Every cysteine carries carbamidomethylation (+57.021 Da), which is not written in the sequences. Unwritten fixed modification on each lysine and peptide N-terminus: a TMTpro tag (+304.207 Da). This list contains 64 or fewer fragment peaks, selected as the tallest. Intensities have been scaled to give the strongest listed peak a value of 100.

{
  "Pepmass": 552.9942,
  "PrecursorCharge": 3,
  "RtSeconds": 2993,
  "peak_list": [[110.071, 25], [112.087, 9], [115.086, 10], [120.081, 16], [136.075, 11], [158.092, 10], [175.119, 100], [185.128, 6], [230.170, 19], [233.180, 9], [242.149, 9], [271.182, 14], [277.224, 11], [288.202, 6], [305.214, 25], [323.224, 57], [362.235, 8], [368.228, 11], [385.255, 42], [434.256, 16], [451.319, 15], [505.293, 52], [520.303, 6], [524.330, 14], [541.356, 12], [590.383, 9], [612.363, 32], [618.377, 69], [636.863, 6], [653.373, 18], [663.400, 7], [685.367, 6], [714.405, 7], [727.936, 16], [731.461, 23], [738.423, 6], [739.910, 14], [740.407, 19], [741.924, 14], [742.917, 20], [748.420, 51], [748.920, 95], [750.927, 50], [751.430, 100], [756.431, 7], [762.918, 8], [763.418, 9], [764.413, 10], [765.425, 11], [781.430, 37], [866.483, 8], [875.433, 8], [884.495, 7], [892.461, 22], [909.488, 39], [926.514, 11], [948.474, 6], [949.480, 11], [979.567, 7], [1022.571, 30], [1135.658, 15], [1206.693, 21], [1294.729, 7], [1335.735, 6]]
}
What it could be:
  EALLQQERPIR (prob. 0.99)
Modified residues: only the fixed ones
Mass error: -2.2 ppm
Bond coverage: 8 of 10
Peptide ends: one end was not made by the enzyme
Residues the ladder does not order: Q5-E7
Identified fragments:
m/z 175.119: y1+
m/z 618.377: b3+
m/z 505.293: b2+
m/z 385.255: y3+
m/z 909.488: y7-NH3+
m/z 781.430: y6-NH3+
m/z 612.363: y10++
m/z 1022.571: y8-NH3+
m/z 305.214: cleaved tag
m/z 731.461: b4+
m/z 1206.693: y10-NH3+
m/z 653.373: y5-NH3+
m/z 434.256: b1+
m/z 1135.658: y9-NH3+
m/z 524.330: y4-NH3+
m/z 271.182: y4++
m/z 541.356: y4+
m/z 368.228: y3-NH3+
m/z 926.514: y7+
m/z 158.092: y1-NH3+
m/z 590.383: a3+
m/z 242.149: int(LQ)
m/z 112.087: imm. R-NH3
m/z 185.128: int(AL)
m/z 288.202: y2+
m/z 520.303: y8++
m/z 636.863: b8++

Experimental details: Organism: Homo sapiens. Protease: trypsin. Acquisition: HCD on Orbitrap Exploris 480.